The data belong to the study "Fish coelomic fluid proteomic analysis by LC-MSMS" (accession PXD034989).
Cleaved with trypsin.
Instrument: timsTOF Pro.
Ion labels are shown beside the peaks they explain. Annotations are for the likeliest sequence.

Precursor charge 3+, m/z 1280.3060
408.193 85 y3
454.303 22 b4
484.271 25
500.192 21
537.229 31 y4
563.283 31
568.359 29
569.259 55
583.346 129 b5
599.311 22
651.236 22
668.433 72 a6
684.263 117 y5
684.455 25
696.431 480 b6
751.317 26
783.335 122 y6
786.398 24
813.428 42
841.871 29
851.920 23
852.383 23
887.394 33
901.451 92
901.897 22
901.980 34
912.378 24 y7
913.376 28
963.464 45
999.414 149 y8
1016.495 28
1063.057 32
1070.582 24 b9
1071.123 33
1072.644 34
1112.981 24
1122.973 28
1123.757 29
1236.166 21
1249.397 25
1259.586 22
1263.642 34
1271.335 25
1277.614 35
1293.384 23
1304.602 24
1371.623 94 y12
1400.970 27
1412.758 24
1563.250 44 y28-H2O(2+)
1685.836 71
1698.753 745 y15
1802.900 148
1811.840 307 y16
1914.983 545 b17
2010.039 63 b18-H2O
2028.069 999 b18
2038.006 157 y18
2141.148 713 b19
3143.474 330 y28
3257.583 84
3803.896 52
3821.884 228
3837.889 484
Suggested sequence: VQILELPYNGDDITMVLILPTEGTTLSEVM[+15.9949]ENM[+15.9949]K
Match confidence: 90%
Mods: oxidation on M30 and oxidation on M33 | Formula: C167H276N38O58S3 | Share of listed intensity explained: 71% | Measured neutral mass: 3837.896 Da